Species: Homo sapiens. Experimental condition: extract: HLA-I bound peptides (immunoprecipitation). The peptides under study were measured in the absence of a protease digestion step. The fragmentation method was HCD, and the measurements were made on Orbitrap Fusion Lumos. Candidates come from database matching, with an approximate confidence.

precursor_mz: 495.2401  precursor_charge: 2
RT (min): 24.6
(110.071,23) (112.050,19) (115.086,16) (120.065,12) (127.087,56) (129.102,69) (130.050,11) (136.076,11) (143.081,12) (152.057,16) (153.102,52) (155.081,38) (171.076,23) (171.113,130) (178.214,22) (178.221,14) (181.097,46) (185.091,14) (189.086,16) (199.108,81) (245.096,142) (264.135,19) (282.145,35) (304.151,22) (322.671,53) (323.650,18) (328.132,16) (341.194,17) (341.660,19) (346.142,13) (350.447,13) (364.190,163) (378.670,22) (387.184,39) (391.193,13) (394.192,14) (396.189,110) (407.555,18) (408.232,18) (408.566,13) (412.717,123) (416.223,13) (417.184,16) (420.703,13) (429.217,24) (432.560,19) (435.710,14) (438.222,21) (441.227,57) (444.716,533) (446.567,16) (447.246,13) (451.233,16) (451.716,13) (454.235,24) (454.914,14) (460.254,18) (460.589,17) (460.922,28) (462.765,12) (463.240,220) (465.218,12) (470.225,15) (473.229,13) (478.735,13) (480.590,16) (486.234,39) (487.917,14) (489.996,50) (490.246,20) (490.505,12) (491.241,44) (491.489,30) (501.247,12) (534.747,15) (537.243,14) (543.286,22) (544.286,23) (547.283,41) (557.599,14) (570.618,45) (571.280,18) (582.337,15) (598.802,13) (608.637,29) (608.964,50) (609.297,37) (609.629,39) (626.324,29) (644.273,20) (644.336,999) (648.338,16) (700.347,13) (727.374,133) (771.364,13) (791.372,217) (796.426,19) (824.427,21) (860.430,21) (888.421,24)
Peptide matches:
#1 TPM[Oxidation]PSRPST: 0.99
Modified residues: oxidation on M3 | Explained intensity: 68% | Protein match: Microtubule-associated protein 4 (MAP4, P27816) | Residues: 892-900 | Species: Homo sapiens | Precursor neutral mass: 988.466 Da | Order not shown by the fragments: P7-S8
Peaks accounted for:
| m/z | ion |
|---|---|
| 120.065 | y1 |
| 304.151 | y3 |
| 460.254 | y4 |
| 547.283 | y5 |
| 644.336 | y6 |
| 322.671 | y6++ |
| 791.372 | y7 |
| 396.189 | y7++ |
| 888.421 | y8 |
| 444.716 | y8++ |
| 199.108 | b2 |
| 346.142 | b3 |
| 435.710 | b8++ |
| 189.086 | y2-H2O |
| 626.324 | y6-H2O |
| 727.374 | y7-CH4SO |
| 364.190 | y7-CH4SO++ |
| 387.184 | y7-H2O++ |
| 824.427 | y8-CH4SO |
| 412.717 | y8-CH4SO++ |
| 181.097 | b2-H2O |
| 282.145 | b3-CH4SO |
| 328.132 | b3-H2O |
| 171.113 | a2 |
| 463.240 | parent-CH4SO++ |
| 486.234 | parent-H2O++ |
| 185.091 | PS internal |
| 245.096 | PM[Oxidation] internal |
| 341.194 | PSR internal |